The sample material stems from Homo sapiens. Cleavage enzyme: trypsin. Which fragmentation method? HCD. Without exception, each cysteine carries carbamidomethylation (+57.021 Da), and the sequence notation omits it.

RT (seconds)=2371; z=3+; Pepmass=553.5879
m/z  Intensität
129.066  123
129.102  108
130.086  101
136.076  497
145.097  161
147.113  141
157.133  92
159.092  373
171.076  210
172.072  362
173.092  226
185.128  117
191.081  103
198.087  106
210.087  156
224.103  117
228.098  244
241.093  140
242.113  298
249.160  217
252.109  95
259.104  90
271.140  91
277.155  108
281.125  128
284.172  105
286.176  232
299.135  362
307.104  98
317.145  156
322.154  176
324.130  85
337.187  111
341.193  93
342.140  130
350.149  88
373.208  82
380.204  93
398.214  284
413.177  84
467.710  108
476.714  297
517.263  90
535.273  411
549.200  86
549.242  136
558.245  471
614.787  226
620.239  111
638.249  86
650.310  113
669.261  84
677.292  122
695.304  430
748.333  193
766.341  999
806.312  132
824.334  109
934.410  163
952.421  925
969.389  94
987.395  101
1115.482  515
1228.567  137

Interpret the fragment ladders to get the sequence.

Neutral mass 1657.742 Da (precursor m/z 553.5879, 3+).

y series from the C-terminal end, starting value H2O + H+ (19.018):
y1 147.113: +128.095 = K
y2 284.172: +137.059 = H
y3 341.193: +57.021 = G
y4 398.214: +57.021 = G
y5 535.273: +137.059 = H
y6 695.304: +160.031 = C(+57.02)
y7 766.341: +71.037 = A
y8 952.421: +186.080 = W
y9 1115.482: +163.061 = Y
y10 1228.567: +113.085 = L/I
Last y ion to whole peptide (MH+): 430.18 = an unread stretch

b series | from N-terminus | start H+ (1.007):
b2 172.072: +171.065 = a gap that fits G + N (order open)
b3 259.104: +87.032 = S

The complement of y 1228.567 lies 172.09 from b 259.104: a gap that fits A + T (order open)

Result: [171.065 Da]S[172.09 Da]LYWACHGGHK, incomplete where a mass is shown. L stands for leucine or isoleucine, which have the same mass.

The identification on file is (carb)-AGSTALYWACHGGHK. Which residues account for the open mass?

Gap 171.065 -> (carb)-AG (171.064)
Gap 172.09 -> TA (172.085)
Whole peptide: calculated 1657.742 Da, measured 1657.742.

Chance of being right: 0.99
Interpreted peaks: 129.10 y1-18, 130.09 y1-17, 136.08 Y immonium, 145.10 TA-28 internal, 147.11 y1, 157.13 AL-28 internal, 159.09 W immonium, 172.07 b2, 173.09 TA internal, 185.13 AL internal, 241.09 b3-18, 249.16 LY-28 internal, 252.11 HGG internal, 259.10 b3, 277.16 LY internal, 284.17 y2, 286.18 TAL internal, 317.15 GSTA internal, 322.15 YW-28 internal, 341.19 y3, 342.14 b4-18, 350.15 YW internal, 373.21 STAL internal, 380.20 y4-18, 398.21 y4, 413.18 b5-18, 476.71 y8^2, 535.27 y5, 558.25 y9^2, 614.79 y10^2, 650.31 y11^2, 695.30 y6, 766.34 y7, 952.42 y8, 1115.48 y9, 1228.57 y10